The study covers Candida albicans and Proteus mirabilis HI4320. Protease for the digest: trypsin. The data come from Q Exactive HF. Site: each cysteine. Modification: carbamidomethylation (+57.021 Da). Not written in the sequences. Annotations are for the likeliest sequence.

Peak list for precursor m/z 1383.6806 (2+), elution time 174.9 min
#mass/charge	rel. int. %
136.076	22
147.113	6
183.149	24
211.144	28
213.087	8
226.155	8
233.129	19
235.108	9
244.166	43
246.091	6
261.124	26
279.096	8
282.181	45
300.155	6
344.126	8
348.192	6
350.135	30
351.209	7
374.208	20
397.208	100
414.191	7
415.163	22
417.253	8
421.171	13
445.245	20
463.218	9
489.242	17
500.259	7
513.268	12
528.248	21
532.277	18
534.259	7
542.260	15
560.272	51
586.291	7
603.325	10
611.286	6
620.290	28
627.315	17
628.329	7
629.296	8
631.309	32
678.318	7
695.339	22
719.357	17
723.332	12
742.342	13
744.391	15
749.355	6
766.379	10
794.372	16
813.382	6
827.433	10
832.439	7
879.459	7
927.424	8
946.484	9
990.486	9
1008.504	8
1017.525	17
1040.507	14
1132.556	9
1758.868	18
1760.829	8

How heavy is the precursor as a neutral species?
Mass (neutral) 2765.347 Da, computed as (m/z − 1.00728) × 2.

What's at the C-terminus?
Residue: lysine (K).

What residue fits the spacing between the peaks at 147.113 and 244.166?
The observed gap, 97.053, agrees with the residue mass of proline (P), 97.053.

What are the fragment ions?
m/z 147.113: y1 +K
m/z 244.166: y2 +P
m/z 620.290: y5 +MNM
m/z 719.357: y6 +V
m/z 832.439: y7 +L
m/z 946.484: y8 +N
m/z 1017.525: y9 +A
m/z 1132.556: y10 +D
m/z 1758.868: y16
m/z 261.124: b2 +YP
m/z 374.208: b3 +L
m/z 445.245: b4 +A
m/z 560.272: b5 +D
m/z 723.332: b6 +Y
m/z 794.372: b7 +A
m/z 1008.504: b9 +LT
m/z 226.155: y2-H2O
m/z 542.260: b5-H2O
m/z 990.486: b9-H2O
m/z 233.129: a2
m/z 417.253: a4
m/z 532.277: a5
m/z 695.339: a6
m/z 766.379: a7
m/z 282.181: int. PLA
m/z 300.155: int. LAD
m/z 344.126: int. PDM
m/z 348.192: int. YAL
m/z 350.135: int. ADY
m/z 397.208: int. PLAD
m/z 415.163: int. PDMA
m/z 421.171: int. ADYA
m/z 463.218: int. LADY
m/z 528.248: int. PDMAI
m/z 627.315: int. PDMAIV
m/z 631.309: int. PLADYA
m/z 136.076: imm Y

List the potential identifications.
{"YPLADYALTPDMAIVDANLVMNMPK": "almost certain, 99%"}